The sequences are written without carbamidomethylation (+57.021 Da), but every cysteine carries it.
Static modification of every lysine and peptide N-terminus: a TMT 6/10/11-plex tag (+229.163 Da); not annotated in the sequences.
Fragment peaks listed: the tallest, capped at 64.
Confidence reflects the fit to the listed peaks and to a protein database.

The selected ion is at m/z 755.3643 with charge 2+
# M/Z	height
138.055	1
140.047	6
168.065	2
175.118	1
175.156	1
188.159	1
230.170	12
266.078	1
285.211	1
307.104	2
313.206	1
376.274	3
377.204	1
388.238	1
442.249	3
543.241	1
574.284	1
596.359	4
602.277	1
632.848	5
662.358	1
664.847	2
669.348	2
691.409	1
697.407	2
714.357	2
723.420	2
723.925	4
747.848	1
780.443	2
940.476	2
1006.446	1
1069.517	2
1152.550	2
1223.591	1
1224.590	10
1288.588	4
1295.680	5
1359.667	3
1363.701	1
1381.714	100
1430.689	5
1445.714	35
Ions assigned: y1+ +K 376.274 | y3+ +GY 596.359 | y4+ +T 697.407 | b1+ +M[Oxidation] 377.204 | y5-CH4SO+ 780.443 | y6-CH4SO+ 940.476 | y7-CH4SO+ 1069.517 | b2-CH4SO+ 442.249 | b3-CH4SO+ 602.277 | tag ion 230.170
Proposed sequence: M[Oxidation]ECM[Oxidation]TGYK
Estimated probability: 0.90
Molecular formula: C57[13C]8H106N12[15N]2O20S3 | Precursor error: +4.1 ppm | Share of listed intensity explained: 14% | Backbone bonds with an ion: 4 of 7 | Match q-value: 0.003 | Source protein: Uncharacterized protein (NEMVEDRAFT_v1g245535, A7SIT4) | Protein positions: 95-102 | Organism: Nematostella vectensis | Stretches of unproven order: E2-M4, G6-Y7

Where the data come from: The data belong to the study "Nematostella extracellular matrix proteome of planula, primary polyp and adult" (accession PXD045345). The specimen is from Nematostella vectensis. The proteins underwent trypsin digestion. Run on Q Exactive.